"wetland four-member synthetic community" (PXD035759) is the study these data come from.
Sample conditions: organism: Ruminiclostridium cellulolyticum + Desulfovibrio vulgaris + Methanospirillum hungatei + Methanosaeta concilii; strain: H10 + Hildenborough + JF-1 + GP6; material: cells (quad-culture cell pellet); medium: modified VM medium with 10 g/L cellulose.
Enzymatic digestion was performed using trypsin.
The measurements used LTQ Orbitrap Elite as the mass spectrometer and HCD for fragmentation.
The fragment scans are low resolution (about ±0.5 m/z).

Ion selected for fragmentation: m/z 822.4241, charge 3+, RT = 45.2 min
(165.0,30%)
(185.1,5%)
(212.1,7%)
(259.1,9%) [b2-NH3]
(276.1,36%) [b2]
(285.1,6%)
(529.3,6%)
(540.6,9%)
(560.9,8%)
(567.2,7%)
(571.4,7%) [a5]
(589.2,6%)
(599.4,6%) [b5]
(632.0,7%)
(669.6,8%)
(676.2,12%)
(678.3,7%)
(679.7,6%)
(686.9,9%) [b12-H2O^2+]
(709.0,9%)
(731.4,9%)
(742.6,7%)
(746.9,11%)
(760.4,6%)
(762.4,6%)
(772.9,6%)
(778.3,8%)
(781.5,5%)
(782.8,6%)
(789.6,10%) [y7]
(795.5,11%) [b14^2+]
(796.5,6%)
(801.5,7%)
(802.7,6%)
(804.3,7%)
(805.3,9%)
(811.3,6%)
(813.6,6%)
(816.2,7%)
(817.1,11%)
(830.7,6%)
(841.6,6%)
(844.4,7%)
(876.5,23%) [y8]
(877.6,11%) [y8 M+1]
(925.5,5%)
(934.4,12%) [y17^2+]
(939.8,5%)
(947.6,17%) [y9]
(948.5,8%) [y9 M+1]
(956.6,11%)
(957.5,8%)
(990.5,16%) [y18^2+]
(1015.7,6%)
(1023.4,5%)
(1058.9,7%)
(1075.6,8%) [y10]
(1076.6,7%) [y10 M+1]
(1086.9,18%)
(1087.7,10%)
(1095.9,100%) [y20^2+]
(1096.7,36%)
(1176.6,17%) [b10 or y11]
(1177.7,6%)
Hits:
* M(ox)QPLIDKYNGLTQASLDTELAK	90%
Molecular formula: C107H177N27O37S
Calculated monoisotopic mass: 2464.2519 Da
Precursor error: -0.6 ppm
Share of listed intensity explained: 44%
Bonds covered: 7 of 21
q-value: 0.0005
Protein's organism: Ruminiclostridium cellulolyticum
Residues the ladder does not order: M1-Q2, P3-L4, D6-T12, L16-K22